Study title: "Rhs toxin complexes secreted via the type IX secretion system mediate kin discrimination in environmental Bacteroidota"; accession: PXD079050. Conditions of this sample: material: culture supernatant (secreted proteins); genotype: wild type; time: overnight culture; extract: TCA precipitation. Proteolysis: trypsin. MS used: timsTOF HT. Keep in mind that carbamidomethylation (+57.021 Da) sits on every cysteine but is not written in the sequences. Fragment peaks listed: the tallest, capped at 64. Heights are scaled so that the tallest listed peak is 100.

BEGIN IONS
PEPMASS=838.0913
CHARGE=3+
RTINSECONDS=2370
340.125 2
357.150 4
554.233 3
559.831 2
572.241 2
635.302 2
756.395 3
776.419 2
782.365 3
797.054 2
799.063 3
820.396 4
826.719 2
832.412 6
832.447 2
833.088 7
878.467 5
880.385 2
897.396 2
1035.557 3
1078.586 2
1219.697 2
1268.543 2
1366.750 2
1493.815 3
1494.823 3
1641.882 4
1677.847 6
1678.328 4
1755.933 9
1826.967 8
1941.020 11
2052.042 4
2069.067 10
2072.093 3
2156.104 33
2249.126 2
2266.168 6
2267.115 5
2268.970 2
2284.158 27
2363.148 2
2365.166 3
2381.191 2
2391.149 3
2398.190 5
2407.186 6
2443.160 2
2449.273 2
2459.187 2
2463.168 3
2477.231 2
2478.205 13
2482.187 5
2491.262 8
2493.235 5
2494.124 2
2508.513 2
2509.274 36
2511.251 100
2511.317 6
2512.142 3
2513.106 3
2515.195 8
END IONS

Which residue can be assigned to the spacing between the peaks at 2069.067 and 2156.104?
Between the peaks lies a gap of 87.037, matching serine (S), for which the residue mass is 87.032.

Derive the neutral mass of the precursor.
2511.252 Da; that is (m/z − 1.00728) times 3.

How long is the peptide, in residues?
Number of residues: 23.

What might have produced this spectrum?
NNQSQNANFQFTTLKDVGATSVK
Certainty: near certain

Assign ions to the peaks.
340.125 = b3-NH3+; 357.150 = b3+; 554.233 = b5-H2O+; 559.831 = y11++; 572.241 = b5+; 776.419 = y8+; 832.412 = precursor-NH3+++; 878.467 = y16++; 1219.697 = y12+; 1366.750 = y13+; 1494.823 = y14+; 1641.882 = y15+; 1755.933 = y16+; 1826.967 = y17+; 1941.020 = y18+; 2052.042 = y19-NH3+; 2069.067 = y19+; 2156.104 = y20+; 2266.168 = y21-H2O+; 2267.115 = y21-NH3+; 2284.158 = y21+; 2381.191 = y22-NH3+; 2398.190 = y22+
Looks chimeric with: EIETYHNLLEGGQEDFESSGAGK [z=3] - 635.302 = y7+; 782.365 = y8+; 897.396 = y9+; 1268.543 = y13+